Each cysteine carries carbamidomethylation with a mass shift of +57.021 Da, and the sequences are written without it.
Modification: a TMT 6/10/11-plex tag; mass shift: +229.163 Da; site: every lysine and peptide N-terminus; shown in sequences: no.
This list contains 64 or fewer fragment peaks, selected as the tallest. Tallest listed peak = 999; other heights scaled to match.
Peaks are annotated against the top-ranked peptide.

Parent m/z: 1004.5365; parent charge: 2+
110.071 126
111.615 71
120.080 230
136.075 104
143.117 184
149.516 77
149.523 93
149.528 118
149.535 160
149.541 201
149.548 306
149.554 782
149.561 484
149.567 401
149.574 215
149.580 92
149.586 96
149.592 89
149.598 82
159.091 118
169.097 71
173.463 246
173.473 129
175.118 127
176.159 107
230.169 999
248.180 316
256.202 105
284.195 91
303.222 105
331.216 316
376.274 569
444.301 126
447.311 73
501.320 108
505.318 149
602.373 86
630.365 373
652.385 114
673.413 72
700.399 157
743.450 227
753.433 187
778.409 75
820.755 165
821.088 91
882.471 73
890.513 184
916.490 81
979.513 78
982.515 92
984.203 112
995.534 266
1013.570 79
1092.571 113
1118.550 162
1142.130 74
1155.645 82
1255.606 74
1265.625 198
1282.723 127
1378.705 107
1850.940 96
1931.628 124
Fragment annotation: 376.274 (y1 +K), 505.318 (y2 +E), 652.385 (y3 +F), 753.433 (y4 +T), 916.490 (y5 +Y), 1118.550 (y7 +DS), 1265.625 (y8 +F), 1378.705 (y9 +L), 331.216 (b1 +T), 444.301 (b2 +L), 501.320 (b3 +G), 630.365 (b4 +E), 743.450 (b5 +L), 890.513 (b6 +F), 1092.571 (b8 +DS), 303.222 (a1), 602.373 (a4), 995.534 (precursor-H2O^2), 120.080 (immonium F), 136.075 (immonium Y), 230.169 (tag ion)
Sequence: TLGELFDSYTFEK 99%
Molecular formula: C88[13C]8H144N16[15N]2O28
Monoisotopic mass: 2007.0607 Da
Share of listed intensity explained: 42%
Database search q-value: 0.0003
Order not fixed by the main ion series: D7-S8

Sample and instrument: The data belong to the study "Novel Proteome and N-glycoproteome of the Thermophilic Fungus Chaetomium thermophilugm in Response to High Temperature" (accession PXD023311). The biological source of the sample is Thermochaetoides thermophila. Sample conditions: strain: CGMCC 3.17990; material: mycelium; medium: CCM medium; time: 3 days growth; temperature: 30, 50 and 55 °C mixed in one TMT set; fraction: 4. The protease used was trypsin. Acquired on Q Exactive Plus with HCD.